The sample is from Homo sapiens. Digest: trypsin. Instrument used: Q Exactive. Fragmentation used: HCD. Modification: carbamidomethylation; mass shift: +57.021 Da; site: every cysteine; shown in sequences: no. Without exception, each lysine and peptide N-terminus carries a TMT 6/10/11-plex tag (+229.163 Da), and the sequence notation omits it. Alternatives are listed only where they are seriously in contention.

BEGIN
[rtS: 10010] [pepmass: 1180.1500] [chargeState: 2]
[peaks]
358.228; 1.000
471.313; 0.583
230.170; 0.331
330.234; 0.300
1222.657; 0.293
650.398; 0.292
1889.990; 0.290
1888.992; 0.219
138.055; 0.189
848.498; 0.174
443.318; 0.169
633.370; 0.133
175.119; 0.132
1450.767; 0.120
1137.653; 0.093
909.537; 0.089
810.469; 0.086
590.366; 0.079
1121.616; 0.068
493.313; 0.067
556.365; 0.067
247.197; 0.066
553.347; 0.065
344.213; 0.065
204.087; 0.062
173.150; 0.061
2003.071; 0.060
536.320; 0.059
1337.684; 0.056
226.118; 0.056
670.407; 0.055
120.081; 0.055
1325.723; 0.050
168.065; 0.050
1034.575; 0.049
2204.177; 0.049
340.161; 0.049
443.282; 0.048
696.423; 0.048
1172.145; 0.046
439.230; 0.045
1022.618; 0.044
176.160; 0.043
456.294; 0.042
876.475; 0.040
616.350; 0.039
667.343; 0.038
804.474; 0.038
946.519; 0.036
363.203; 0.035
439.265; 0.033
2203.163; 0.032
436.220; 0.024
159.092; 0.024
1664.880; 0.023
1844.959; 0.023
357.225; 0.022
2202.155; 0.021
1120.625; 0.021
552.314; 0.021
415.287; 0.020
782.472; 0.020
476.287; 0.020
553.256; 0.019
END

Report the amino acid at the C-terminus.
That is arginine (R).

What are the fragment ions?
y1 +R at 175.119, y4 +PAL at 456.294, y5 +P at 553.347, y6 +P at 650.398, y8 +PT at 848.498, y9 +W at 1034.575, y10 +S at 1121.616, y11 +T at 1222.657, y12 +D at 1337.684, y13 +L at 1450.767, y17 at 1888.992, b1 +Q at 358.228, b2 +L at 471.313, b4 +PQ at 696.423, b5 +N at 810.469, b6 +V at 909.537, b7 +L at 1022.618, b8 +D at 1137.653, b10 +TS at 1325.723, y4-NH3 at 439.265, y5-NH3 at 536.320, y6-NH3 at 633.370, b8-NH3 at 1120.625, a1 at 330.234, a2 at 443.318, a5 at 782.472, PQ internal at 226.118, PQN internal at 340.161, PPPA internal at 363.203, PQNV internal at 439.230, PPPAL internal at 476.287, PQNVL internal at 552.314, PQNVLD internal at 667.343, imm(W) at 159.092, intact tag at 230.170, y17 13C at 1889.990

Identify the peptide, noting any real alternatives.
QLPQNVLDTSWPTPPPALR 99%

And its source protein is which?
Unconventional myosin-Ic (MYO1C, O00159), residues 823 to 841.

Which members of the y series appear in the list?
y1, y4, y5, y6, y8, y9, y10, y11, y12, y13 and y17.

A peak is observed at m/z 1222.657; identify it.
The peak at m/z 1222.657 belongs to y11, i.e. the last 11 residues (TSWPTPPPALR), charge 1+.

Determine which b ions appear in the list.
b1, b2, b4, b5, b6, b7, b8 and b10.